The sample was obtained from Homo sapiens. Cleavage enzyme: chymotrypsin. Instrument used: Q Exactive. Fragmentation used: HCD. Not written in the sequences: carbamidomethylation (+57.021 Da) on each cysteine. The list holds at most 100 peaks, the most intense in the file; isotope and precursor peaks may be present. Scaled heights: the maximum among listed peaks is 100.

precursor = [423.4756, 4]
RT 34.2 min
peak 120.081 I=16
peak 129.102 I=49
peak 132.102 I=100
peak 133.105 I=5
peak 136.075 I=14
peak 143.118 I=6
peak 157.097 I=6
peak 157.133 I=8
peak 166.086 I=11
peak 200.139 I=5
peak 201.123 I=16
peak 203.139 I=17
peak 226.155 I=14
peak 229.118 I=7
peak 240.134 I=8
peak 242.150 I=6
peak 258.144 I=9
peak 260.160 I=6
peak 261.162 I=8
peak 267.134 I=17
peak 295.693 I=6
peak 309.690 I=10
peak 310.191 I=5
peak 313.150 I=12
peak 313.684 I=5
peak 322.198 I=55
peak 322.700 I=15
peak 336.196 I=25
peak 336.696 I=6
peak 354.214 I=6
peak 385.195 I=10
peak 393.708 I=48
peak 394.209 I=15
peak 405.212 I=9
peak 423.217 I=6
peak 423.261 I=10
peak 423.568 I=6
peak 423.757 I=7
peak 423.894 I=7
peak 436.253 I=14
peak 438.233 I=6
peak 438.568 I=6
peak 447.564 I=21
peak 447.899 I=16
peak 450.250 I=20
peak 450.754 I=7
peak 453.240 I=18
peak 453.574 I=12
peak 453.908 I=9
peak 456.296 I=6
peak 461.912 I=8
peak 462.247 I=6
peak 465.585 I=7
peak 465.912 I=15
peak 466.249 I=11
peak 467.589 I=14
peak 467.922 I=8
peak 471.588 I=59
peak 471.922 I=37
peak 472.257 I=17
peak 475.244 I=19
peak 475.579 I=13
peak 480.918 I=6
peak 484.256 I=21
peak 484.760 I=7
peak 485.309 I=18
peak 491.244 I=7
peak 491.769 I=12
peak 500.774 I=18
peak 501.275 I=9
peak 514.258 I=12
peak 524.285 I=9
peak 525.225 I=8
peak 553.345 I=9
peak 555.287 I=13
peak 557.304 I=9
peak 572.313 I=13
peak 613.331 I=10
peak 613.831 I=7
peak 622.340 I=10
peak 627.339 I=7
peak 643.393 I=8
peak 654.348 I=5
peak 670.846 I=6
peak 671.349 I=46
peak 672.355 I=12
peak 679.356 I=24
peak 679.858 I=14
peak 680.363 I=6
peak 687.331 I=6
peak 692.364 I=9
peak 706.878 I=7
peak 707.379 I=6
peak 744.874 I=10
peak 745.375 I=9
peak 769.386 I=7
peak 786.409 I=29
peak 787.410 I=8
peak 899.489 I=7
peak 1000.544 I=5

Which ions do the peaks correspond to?
y1 132.102; y2 203.139; y8 2+ 453.240; b5 572.313; b6 2+ 336.196; b7 786.409; b7 2+ 393.708; b8 899.489; b8 2+ 450.250; b9 1000.544; b9 2+ 500.774; b11 2+ 622.340; b12 2+ 679.356; b13 2+ 744.874; b5-NH3 555.287; b6-NH3 654.348; b7-NH3 769.386; b7-NH3 2+ 385.195; b9-H2O 2+ 491.769; b11-H2O 2+ 613.331; b12-NH3 2+ 670.846; internal-TGV-H2O 240.134; internal-TGV 258.144; y1 13C 133.105; b6 2+ 13C 336.696; b7 2+ 13C 394.209; b8 2+ 13C 450.754; b9 2+ 13C 501.275; b11-H2O 2+ 13C 613.831; b12 2+ 13C 679.858; b12 2+ 13C2 680.363; b13 2+ 13C 745.375; b7 13C 787.410

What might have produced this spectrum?
  KRETGVDLTKDNMAL - 0.98

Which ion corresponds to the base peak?
m/z 132.102 is labelled y1, which refers to the last residue (L), charge 1+.

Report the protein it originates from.
Stress-70 protein, mitochondrial (HSPA9, P38646), residues 291 to 305.